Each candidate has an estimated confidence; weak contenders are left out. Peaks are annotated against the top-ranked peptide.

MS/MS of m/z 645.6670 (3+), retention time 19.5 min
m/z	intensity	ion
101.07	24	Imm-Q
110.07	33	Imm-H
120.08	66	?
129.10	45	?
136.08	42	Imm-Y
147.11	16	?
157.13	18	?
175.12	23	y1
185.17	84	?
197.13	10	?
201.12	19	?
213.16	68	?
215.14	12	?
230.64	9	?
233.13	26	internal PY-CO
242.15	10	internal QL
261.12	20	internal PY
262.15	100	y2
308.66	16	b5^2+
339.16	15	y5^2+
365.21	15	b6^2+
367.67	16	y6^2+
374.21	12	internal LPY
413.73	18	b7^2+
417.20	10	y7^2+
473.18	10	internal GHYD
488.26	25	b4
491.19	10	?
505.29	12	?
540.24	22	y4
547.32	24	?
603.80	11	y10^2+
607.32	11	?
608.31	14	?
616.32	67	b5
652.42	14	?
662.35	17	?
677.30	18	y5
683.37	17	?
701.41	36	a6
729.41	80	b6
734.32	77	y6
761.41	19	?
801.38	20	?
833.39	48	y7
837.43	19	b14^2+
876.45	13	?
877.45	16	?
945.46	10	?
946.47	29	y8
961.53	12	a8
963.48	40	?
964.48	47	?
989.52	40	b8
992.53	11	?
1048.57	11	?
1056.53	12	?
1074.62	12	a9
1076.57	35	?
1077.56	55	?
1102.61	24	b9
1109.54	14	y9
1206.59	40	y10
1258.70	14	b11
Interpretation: RAPYQLPYLVGHYDSR
Posterior probability: 0.99
Mods: none; Formula: C89H131N25O24; Precursor mass error: -0.4 ppm; Bonds covered: 11 of 15; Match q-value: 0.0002; Source protein: Secreted ookinete protein, putative (PF3D7_0721700, Q8IBN4); Protein positions: 189-204; Species: Plasmodium falciparum; Order taken from the database: R1-Y4, Y13-D14
Likely co-fragmented peptide: IVISDVDGTITR [z=2] - b2 213.16 | y5 547.32 | y6 662.35 | y7 761.41 | y8 876.45 | y9 963.48 | y10 1076.57

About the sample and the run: Species of origin: Plasmodium falciparum 3D7. Conditions of this sample: strain: 3D7; material: gametocytes; extract: acid-extracted histones, in-gel digest. Peptides were generated by digestion with trypsin. Instrument of acquisition: Q Exactive Plus.